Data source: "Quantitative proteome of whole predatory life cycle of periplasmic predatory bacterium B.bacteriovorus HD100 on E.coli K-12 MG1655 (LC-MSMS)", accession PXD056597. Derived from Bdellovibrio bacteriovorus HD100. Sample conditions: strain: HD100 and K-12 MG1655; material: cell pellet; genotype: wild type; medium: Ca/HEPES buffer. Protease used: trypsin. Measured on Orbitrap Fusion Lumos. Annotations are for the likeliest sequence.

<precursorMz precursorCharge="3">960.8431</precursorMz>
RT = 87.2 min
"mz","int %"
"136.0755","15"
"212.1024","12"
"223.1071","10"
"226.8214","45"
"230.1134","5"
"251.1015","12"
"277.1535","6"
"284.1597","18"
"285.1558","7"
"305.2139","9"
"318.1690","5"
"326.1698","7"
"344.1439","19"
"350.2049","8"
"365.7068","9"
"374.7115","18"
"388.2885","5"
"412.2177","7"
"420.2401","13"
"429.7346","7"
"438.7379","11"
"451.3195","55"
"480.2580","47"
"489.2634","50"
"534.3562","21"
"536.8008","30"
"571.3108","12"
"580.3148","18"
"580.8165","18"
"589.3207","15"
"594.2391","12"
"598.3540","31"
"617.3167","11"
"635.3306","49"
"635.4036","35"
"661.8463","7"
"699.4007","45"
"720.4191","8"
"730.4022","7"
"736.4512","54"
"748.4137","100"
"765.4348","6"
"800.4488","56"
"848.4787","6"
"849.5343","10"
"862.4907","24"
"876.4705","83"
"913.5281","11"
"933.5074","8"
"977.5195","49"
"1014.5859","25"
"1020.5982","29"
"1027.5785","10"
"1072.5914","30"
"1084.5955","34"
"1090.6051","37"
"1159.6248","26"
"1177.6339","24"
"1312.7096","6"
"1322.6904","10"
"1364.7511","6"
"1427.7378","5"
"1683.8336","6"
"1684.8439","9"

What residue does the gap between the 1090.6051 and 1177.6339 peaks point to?
For a gap of 87.0288, the match is serine (S), with residue mass 87.0320.

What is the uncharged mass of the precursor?
The calculation (m/z − 1.00728) × 3 returns 2879.507 Da.

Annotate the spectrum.
immonium Y (136.0755); int QT-H2O (212.1024); int SY-CO (223.1071); int QT (230.1134); int SY (251.1015); int YL (277.1535); int IGN (285.1558); tag ion (305.2139); int LDD (344.1439); y3²⁺ (350.2049); b1 (420.2401); y1 (451.3195); y2-CH4SO (534.3562); y2 (598.3540); b3-H2O (617.3167); b3 (635.3306); y3-CH4SO (635.4036); y3 (699.4007); a4 (720.4191); b4-H2O (730.4022); y4-CH4SO (736.4512); b4 (748.4137); y4 (800.4488); a5 (848.4787); y5-CH4SO (849.5343); b5 (876.4705); y5 (913.5281); b6 (977.5195); y7-CH4SO (1020.5982); y6 (1027.5785); b7-H2O (1072.5914); y7 (1084.5955); b7 (1090.6051); b8-H2O (1159.6248); b8 (1177.6339); y9 (1312.7096); b9-H2O (1322.6904); y10 (1427.7378); b12 (1683.8336); b12 iso1 (1684.8439)

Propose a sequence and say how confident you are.
(tmtpro)-DNTLQTISYLDDIGNLTTM(ox)K(tmtpro) (0.99)